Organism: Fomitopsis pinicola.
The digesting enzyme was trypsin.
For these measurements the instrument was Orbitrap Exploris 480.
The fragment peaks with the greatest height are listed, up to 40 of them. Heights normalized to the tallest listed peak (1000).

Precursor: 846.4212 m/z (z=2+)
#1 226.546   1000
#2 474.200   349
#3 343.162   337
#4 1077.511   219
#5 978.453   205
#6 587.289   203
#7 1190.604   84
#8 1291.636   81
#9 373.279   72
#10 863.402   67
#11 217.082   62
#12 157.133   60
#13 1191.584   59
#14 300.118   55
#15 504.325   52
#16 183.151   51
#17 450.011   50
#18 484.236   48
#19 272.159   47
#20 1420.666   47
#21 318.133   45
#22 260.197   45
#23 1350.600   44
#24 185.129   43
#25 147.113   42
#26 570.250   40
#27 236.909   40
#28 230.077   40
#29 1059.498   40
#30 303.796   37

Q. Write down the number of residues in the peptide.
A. The peptide is 17 residues long.

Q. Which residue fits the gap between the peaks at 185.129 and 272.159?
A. The interval measures 87.030 and matches serine (S), residue mass 87.032.

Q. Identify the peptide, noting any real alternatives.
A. ALSETIVDALDDSGSAK [0.95]

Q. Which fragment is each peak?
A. 147.113 is y1; 157.133 is a2; 185.129 is b2; 272.159 is b3; 300.118 is internal-SET-18; 318.133 is internal-SET; 484.236 is b5-18; 587.289 is y12-17^2; 863.402 is y9; 978.453 is y10; 1059.498 is y11-18; 1077.511 is y11; 1190.604 is y12; 1291.636 is y13; 1420.666 is y14

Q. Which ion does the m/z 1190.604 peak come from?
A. At m/z 1190.604: y12, corresponding to the last 12 residues (IVDALDDSGSAK), charge 1+.

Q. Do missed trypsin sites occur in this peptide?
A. None were missed.